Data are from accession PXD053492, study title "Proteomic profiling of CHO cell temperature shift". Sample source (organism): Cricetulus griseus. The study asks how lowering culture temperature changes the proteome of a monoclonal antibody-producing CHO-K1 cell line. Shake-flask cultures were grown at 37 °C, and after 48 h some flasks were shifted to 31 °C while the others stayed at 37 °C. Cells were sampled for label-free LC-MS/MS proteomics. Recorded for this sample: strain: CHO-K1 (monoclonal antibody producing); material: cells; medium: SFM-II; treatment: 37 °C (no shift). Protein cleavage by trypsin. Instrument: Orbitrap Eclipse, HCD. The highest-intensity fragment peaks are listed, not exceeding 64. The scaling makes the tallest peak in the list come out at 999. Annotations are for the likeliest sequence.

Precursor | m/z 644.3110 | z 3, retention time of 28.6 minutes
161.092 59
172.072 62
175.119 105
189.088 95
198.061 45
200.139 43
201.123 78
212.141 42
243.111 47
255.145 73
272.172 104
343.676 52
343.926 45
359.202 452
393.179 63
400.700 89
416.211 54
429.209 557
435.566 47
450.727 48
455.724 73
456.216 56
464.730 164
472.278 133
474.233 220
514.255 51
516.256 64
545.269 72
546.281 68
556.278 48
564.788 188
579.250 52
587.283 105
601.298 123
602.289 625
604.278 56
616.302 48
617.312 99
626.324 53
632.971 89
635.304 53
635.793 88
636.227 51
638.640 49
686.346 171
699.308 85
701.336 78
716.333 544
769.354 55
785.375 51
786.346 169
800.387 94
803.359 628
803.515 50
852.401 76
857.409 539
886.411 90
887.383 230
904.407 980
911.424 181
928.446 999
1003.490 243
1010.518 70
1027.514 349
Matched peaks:
y1	175.119
y2	272.172
y3	359.202
y4	474.233
y5	545.269
y6	602.289
y7	716.333
y8	803.359
y9	904.407
y10	1003.490
y15++	701.336
b4	416.211
b6	587.283
b7	686.346
b7++	343.676
b8	800.387
b8++	400.700
b9	857.409
b9++	429.209
b10	928.446
b10++	464.730
b11	1027.514
b11++	514.255
b12++	564.788
y2-NH3	255.145
y4-H2O	456.216
y7-NH3	699.308
y8-NH3	786.346
y8-H2O++	393.179
y9-H2O	886.411
y9-NH3	887.383
b10-NH3	911.424
b10-H2O++	455.724
b12-NH3++	556.278
precursor-NH3+++	638.640
int. TS-CO	161.092
int. NG	172.072
int. TS	189.088
int. VT	201.123
int. NGA	243.111
Peptide: KGTENGVNGAVTSNGADSPR 99%
Formula: C76H127N27O32
Monoisotopic mass: 1929.9140 Da
Bond coverage: 16 of 19
Precursor neutral mass: 1929.911 Da
Order not fixed by the main ion series: K1-E4